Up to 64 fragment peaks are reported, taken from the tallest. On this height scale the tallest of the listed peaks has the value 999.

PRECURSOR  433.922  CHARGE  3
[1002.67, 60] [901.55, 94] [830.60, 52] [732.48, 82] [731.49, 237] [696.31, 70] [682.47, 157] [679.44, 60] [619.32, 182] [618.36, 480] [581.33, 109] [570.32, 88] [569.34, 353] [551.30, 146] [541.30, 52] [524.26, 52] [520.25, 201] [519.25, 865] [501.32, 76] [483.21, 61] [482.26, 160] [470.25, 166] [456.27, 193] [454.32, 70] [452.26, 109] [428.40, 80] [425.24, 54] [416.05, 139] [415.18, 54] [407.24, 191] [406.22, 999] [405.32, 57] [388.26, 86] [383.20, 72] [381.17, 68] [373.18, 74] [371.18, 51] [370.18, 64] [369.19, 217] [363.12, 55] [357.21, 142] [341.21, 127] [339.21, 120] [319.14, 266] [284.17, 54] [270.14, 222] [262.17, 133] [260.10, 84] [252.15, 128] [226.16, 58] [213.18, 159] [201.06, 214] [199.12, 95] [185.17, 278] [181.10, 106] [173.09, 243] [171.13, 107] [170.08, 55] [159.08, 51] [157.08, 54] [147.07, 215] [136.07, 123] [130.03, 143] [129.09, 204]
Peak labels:
147.07 → y1+ +K
262.17 → y2+ +D
319.14 → y3+ +G
406.22 → y4+ +S
519.25 → y5+ +I
260.10 → y5++
618.36 → y6+ +V
731.49 → y7+ +L
830.60 → y8+ +V
416.05 → y8++
901.55 → y9+ +A
1002.67 → y10+ +T
201.06 → b2+ +IS
470.25 → b5+ +PTA
569.34 → b6+ +V
682.47 → b7+ +L
129.09 → y1-H2O+
388.26 → y4-H2O+
501.32 → y5-H2O+
357.21 → y7-H2O++
381.17 → b4-H2O+
452.26 → b5-H2O+
551.30 → b6-H2O+
482.26 → b10-H2O++
173.09 → a2+
270.14 → a3+
407.24 → y4+ isotope
520.25 → y5+ isotope
570.32 → b6+ isotope
619.32 → y6+ isotope
732.48 → y7+ isotope
Interpretation: ISPTAVLVISGDK
Estimated confidence: 0.99
Molecular formula: C58H102N14O19
Calculated mass: 1298.7446 Da
Cleavages seen: 11 of 12
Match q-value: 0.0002
Source protein: Sporulation protein YtfJ (Ccel_0378, B8I5U6)
Neutral mass: 1298.744 Da
Residues whose order the peaks leave open: I1-S2

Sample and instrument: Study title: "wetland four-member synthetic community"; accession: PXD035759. Digestion enzyme: trypsin. MS/MS on LTQ Orbitrap Elite, fragmentation by HCD. Expect fragment mass errors of up to 0.5 m/z.